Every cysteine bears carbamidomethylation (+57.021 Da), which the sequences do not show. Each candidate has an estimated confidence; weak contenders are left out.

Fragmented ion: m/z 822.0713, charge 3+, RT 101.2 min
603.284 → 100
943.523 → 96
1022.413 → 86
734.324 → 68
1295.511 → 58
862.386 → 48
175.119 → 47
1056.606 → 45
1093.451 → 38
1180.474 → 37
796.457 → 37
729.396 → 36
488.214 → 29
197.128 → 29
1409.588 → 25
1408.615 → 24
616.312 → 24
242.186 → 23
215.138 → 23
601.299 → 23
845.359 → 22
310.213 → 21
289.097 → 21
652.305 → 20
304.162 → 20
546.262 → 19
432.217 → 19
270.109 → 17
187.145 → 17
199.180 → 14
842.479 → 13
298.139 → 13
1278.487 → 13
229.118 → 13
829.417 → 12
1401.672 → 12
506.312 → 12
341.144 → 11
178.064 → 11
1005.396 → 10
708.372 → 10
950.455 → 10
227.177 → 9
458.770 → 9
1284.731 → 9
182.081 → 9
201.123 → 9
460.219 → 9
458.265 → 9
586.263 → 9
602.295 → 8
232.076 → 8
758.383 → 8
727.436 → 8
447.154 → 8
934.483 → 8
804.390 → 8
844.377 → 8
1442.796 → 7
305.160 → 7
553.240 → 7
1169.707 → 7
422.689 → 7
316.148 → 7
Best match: ITLKPGDAFILDSACQMGNQER
Est. probability: 0.99
Modified residues: only the fixed ones
Chemical formula: C104H170N30O35S2
Calculated monoisotopic mass: 2463.1886 Da
Mass error: +1.4 ppm
Matched intensity: 78%
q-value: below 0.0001
Protein: Pyruvate kinase (pykA1, Q1LR38)
Position in protein: 83-104
Organism: Cupriavidus metallidurans
Stretches of unproven order: I1-T2, L3-A8
Assignments:
603.284 → 100 [y5]
943.523 → 96 [b9]
1022.413 → 86 [y8]
734.324 → 68 [y6]
1295.511 → 58 [y11]
862.386 → 48 [y7]
175.119 → 47 [y1]
1056.606 → 45 [b10]
1093.451 → 38 [y9]
1180.474 → 37 [y10]
796.457 → 37 [b8]
729.396 → 36 [n/a]
488.214 → 29 [internal PGDAF]
197.128 → 29 [b2-H2O]
1409.588 → 25 [n/a]
1408.615 → 24 [n/a]
616.312 → 24 [n/a]
242.186 → 23 [internal LK]
215.138 → 23 [b2]
601.299 → 23 [internal PGDAFI]
845.359 → 22 [y7-NH3]
310.213 → 21 [b3-H2O]
289.097 → 21 [internal CQ]
652.305 → 20 [n/a]
304.162 → 20 [y2]
546.262 → 19 [y4]
432.217 → 19 [y3]
270.109 → 17 [internal PGD]
187.145 → 17 [a2]
199.180 → 14 [internal IL-CO]
842.479 → 13 [n/a]
298.139 → 13 [internal LDS-H2O]
1278.487 → 13 [y11-NH3]
229.118 → 13 [internal LD]
829.417 → 12 [n/a]
1401.672 → 12 [n/a]
506.312 → 12 [n/a]
341.144 → 11 [internal PGDA]
178.064 → 11 [n/a]
1005.396 → 10 [y8-NH3]
708.372 → 10 [n/a]
950.455 → 10 [n/a]
227.177 → 9 [internal IL]
458.770 → 9 [n/a]
1284.731 → 9 [b12]
182.081 → 9 [n/a]
201.123 → 9 [internal LD-CO]
460.219 → 9 [n/a]
458.265 → 9 [n/a]
586.263 → 9 [y5-NH3]
602.295 → 8 [n/a]
232.076 → 8 [internal AC]
758.383 → 8 [n/a]
727.436 → 8 [n/a]
447.154 → 8 [n/a]
934.483 → 8 [n/a]
804.390 → 8 [n/a]
844.377 → 8 [y7-H2O]
1442.796 → 7 [b14]
305.160 → 7 [n/a]
553.240 → 7 [n/a]
1169.707 → 7 [n/a]
422.689 → 7 [y7-H2O 2+]
316.148 → 7 [internal LDS]

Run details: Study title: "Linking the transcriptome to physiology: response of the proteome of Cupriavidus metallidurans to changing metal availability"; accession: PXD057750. This one is from Cupriavidus metallidurans CH34. Sample conditions: medium: Tris-buffered mineral salt medium with sodium gluconate. The proteins underwent trypsin digestion. The instrument was Orbitrap Exploris 480, and the fragmentation method was HCD.